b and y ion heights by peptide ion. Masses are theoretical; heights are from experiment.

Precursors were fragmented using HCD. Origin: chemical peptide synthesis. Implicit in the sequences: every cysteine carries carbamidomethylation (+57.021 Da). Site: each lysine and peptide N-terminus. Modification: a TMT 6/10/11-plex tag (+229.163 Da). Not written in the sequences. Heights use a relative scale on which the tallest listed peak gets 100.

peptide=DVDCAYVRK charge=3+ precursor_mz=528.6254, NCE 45
266.692 2 y2^2+
316.226 3 y3^2+
345.197 48 b1
376.276 60 y1
397.758 2 y4^2+
433.276 3 y5^2+
444.266 26 b2
513.292 30 y6^2+
532.377 3 y2
559.292 100 b3
570.805 5 y7^2+
604.800 4 b8^2+
620.339 16 y8^2+
719.323 50 b4
790.360 37 b5
865.546 3 y5
953.424 15 b6
1025.576 3 y6
1052.492 6 b7
1140.603 5 y7

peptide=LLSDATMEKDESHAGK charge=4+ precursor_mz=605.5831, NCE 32
321.200 39 y4^2+
343.254 10 b1
364.716 30 y5^2+
376.276 34 y1
429.238 11 y6^2+
433.297 84 y2
443.922 10 y8^3+
456.338 5 b2
504.334 100 y3
530.617 6 y10^3+
543.370 3 b3
564.299 5 y11^3+
587.978 21 y12^3+
639.333 34 b13^3+
641.393 12 y4
655.331 3 y14^3+
658.397 26 b4
663.012 23 b14^3+
665.380 9 y8^2+
682.019 4 b15^3+
693.026 6 y15^3+
724.415 8 b9^2+
728.425 7 y5
729.434 20 b5
729.901 14 y9^2+
781.929 42 b10^2+
795.422 7 y10^2+
830.482 29 b6
845.945 8 y11^2+
846.450 54 b11^2+
857.468 8 y6
881.464 21 y12^2+
889.966 69 b12^2+
1090.565 4 b8

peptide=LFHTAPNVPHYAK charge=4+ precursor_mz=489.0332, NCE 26
305.692 3 y3^2+
314.194 34 b3^2+
343.254 3 b1
364.718 36 b4^2+
374.221 4 y4^2+
376.276 24 y1
385.556 14 y8^3+
400.237 23 b5^2+
422.748 31 y5^2+
442.917 13 y10^3+
447.313 40 y2
448.586 15 b10^3+
472.282 6 y6^2+
490.323 29 b2
502.940 6 b11^3+
505.785 13 b7^2+
526.619 2 b12^3+
529.303 5 y7^2+
555.319 27 b8^2+
577.830 100 y8^2+
603.845 6 b9^2+
610.376 47 y3
613.348 29 y9^2+
627.382 11 b3
663.872 27 y10^2+
672.375 8 b10^2+
728.429 2 b4
747.435 7 y4
799.466 6 b5
844.488 26 y5

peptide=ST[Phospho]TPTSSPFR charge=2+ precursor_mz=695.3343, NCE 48
175.119 100 y1
317.202 41 b1
322.187 6 y2
419.240 28 y3
506.272 12 y4
593.304 10 y5
599.264 4 b3
694.352 3 y6
791.405 16 y7
892.452 6 y8

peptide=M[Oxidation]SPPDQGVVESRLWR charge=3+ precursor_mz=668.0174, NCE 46
175.119 100 y1
315.695 3 y4^2+
359.211 34 y5^2+
361.198 25 y2
377.206 21 b1
423.733 2 y6^2+
464.238 43 b2
473.267 4 y7^2+
474.282 29 y3
522.801 2 y8^2+
551.312 11 y9^2+
615.341 56 y10^2+
630.383 4 y4
672.855 6 y11^2+
717.415 10 y5
721.381 19 y12^2+
769.907 21 y13^2+
773.370 7 b5
813.423 8 y14^2+
846.458 5 y6
945.526 14 y7
958.450 3 b7
1044.595 2 y8
1101.616 4 y9
1229.675 4 y10
1285.630 9 b10
1344.702 2 y11
1441.755 3 y12

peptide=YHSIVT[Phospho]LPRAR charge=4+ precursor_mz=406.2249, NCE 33
175.119 20 y1
246.156 7 y2
250.159 15 y4^2+
265.650 65 b2^2+
306.701 19 y5^2+
309.166 36 b3^2+
365.708 9 b4^2+
393.234 100 b1
499.310 26 y4
530.292 35 b2
617.324 18 b3
730.409 3 b4